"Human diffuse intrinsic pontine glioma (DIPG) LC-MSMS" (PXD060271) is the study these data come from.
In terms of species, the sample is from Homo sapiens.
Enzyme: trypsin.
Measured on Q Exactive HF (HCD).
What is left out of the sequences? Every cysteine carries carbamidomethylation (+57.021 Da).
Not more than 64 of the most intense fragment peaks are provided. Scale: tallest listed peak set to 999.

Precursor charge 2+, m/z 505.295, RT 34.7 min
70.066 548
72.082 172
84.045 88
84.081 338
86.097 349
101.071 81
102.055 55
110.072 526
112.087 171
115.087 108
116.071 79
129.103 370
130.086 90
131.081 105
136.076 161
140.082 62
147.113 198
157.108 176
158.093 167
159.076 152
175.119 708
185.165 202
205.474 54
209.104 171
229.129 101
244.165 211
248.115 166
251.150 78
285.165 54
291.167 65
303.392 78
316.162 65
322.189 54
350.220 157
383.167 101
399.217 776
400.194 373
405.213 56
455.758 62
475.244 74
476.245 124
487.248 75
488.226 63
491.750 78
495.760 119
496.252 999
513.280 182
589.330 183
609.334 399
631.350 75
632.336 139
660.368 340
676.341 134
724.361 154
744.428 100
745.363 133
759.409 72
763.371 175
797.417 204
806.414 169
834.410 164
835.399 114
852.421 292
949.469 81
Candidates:
  VIHAIANSGK (firm)
Modifications: none; Taxon: Homo sapiens; Measured neutral mass: 1008.575 Da; Order not shown by the fragments: S8-G9
Peaks accounted for:
* 399.217 = y8^2
* 110.072 = Imm-H
* 129.103 = y1-18
* 86.097 = Imm-L/I
* 660.368 = y7
* 84.081 = Imm-K-17
* 797.417 = y8
* 185.165 = a2
* 147.113 = y1
* 589.330 = y6
* 72.082 = Imm-V
* 350.220 = b3
* 476.245 = y5
* 130.086 = y1-17
* 291.167 = y3
* 455.758 = y9^2
* 405.213 = y4
* 322.189 = IHA internal